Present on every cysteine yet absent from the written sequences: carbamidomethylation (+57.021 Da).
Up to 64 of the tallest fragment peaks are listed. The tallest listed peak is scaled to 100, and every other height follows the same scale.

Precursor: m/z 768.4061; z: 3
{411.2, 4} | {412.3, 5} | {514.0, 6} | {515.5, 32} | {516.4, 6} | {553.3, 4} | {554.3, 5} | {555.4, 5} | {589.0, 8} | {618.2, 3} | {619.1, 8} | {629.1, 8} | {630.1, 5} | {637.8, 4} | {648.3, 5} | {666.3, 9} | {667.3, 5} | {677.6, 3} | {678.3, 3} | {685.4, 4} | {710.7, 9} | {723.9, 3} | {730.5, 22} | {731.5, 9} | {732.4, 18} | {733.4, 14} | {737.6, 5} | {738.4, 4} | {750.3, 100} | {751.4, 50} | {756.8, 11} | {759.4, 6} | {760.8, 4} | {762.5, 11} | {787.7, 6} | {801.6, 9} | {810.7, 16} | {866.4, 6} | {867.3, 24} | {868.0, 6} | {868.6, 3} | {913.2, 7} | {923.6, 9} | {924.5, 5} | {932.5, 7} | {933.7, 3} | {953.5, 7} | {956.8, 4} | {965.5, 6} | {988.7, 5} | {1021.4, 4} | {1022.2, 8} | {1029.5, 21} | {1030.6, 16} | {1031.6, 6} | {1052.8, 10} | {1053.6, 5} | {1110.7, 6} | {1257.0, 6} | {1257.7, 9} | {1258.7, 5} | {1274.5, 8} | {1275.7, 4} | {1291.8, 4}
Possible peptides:
  QAEEIIAEKDFPMAPLYIPK: 99%
Calculated mass: 2302.1919 Da | Mass error: +2.0 ppm | Share of listed intensity explained: 38% | Backbone bonds with an ion: 10 of 19 | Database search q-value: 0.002 | Order not fixed by the main ion series: Q1-A2, A7-E8, P15-K20
Interpreted peaks:
m/z 730.5: y6
m/z 801.6: y7 +A
m/z 932.5: y8 +M
m/z 1029.5: y9 +P
m/z 515.5: y9^2
m/z 589.0: y10^2 +F
m/z 1291.8: y11 +D
m/z 710.7: y12^2 +K
m/z 810.7: y14^2 +AE
m/z 923.6: y16^2 +II
m/z 1052.8: y18^2 +EE
m/z 1274.5: b11
m/z 553.3: b5-18
m/z 554.3: b5-17
m/z 666.3: b6-18
m/z 866.4: b8-18
m/z 629.1: b11-18^2
m/z 867.3: y15^2 or b8-17
m/z 762.5: precursor-18^3
m/z 731.5: y6+i
m/z 933.7: y8+i
m/z 1275.7: b11+i

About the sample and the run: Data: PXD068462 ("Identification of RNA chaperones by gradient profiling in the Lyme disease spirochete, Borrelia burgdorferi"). This sample is of Borreliella burgdorferi origin. Experimental condition: run type: fraction series; strain: B31-5A4; material: cell lysate; medium: BSK-II medium; extract: glycerol gradient 10-40% fraction; fraction: fraction 2. The peptides come from proteins digested with trypsin. Instrument: LTQ Orbitrap Velos (fragmentation by CID). Fragment tolerance: 0.5 m/z.